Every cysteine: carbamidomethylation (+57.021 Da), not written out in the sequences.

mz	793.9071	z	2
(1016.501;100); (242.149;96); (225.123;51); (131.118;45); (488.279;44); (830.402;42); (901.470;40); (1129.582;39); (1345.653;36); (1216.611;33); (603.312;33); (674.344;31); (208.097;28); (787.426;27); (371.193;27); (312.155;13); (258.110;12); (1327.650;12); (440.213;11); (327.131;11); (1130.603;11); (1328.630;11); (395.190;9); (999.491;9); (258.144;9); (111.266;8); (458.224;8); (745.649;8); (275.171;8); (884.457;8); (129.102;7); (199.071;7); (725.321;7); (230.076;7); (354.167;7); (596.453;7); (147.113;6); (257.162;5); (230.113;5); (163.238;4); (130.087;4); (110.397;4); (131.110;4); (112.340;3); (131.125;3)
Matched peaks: y_1 = 147.113; y_2 = 275.171; y_4 = 488.279; y_5 = 603.312; y_6 = 674.344; y_7 = 787.426; y_8 = 901.470; y_9 = 1016.501; y_10 = 1129.582; y_11 = 1216.611; y_12 = 1345.653; b_2 = 242.149; b_3 = 371.193; b_4 = 458.224; y_1-18 = 129.102; y_1-17 = 130.087; y_2-18 = 257.162; y_2-17 = 258.144; y_12-18 = 1327.650; y_12-17 = 1328.630; b_2-17 = 225.123; b_3-17 = 354.167; b_4-18 = 440.213; internal N(+0.98)N = 230.076; internal QE-28 = 230.113; internal QE = 258.110
Assignment: LQESIN(+0.98)NLADNVQK (0.98)
Molecular formula: C66H111N19O26
Calculated mass: 1585.7948 Da
Intensity explained: 74%
Bonds covered: 11 of 13
From protein: Syntaxin-19 (STX19, Q8N4C7)
Residues: 57-70
Observed mass: 1585.800 Da
Order not shown by the fragments: L1-Q2, N11-V12

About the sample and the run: The sample originates from Homo sapiens. Protease for the digest: trypsin. Fragmentation = HCD.